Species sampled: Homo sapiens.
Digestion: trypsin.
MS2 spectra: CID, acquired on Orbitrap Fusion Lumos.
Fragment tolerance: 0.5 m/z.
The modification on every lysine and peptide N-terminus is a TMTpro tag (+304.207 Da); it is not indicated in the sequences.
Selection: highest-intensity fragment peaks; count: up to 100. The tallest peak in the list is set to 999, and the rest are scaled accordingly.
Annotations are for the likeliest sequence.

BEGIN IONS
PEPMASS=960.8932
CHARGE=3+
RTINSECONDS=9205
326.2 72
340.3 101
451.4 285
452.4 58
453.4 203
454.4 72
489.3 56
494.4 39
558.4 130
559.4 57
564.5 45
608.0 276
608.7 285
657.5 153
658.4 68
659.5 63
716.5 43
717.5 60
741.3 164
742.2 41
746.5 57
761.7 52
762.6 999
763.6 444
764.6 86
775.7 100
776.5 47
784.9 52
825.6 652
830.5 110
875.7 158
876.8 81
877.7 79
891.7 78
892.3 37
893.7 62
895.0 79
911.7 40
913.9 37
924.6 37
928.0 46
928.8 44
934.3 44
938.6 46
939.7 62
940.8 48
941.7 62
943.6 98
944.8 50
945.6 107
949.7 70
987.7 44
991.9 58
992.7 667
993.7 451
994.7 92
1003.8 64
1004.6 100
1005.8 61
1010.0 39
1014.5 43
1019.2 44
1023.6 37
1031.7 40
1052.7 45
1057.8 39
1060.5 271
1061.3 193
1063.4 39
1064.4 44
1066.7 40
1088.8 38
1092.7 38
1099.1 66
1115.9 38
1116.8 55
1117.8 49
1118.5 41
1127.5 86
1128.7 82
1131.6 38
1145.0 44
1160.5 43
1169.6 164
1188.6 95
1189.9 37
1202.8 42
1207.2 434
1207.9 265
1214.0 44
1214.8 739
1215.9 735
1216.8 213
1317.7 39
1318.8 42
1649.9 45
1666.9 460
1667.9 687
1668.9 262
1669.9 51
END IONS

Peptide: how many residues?
Peptide length = 20 residues.

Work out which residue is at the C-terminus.
Lysine, symbol K.

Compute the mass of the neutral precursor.
Using (m/z − 1.00728) × 3, the mass is 2879.658 Da.

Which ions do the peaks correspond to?
- 762.6: y4
- 1214.8: y8
- 992.7: b6
- 1666.9: b12
- 993.7: b6 M+1
- 763.6: y4 M+1
- 451.4: y1
- 608.0: y8++
- 1060.5: b16++
- 741.3: b10++
- 875.7: y5
- 657.5: y9++
- 775.7: b11-H2O++
- 1004.6: y6
- 876.8: y5 M+1
- 1003.8: b15++
- 893.7: b5
- 1005.8: y6 M+1
- 452.4: y1 M+1
- 746.5: b4
- 564.5: y2
- 987.7: y6-NH3
- 1202.8: b8
- 1317.7: b9

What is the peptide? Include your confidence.
QLAEFVPLDYSVPIEIPTIK, very strong

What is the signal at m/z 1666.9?
Identity of m/z 1666.9: b12 - the first 12 residues (QLAEFVPLDYSV), charge 1+.

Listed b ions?
b4, b5, b6, b8, b9, b10, b12, b15 and b16.

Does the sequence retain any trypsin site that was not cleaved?
No site was missed.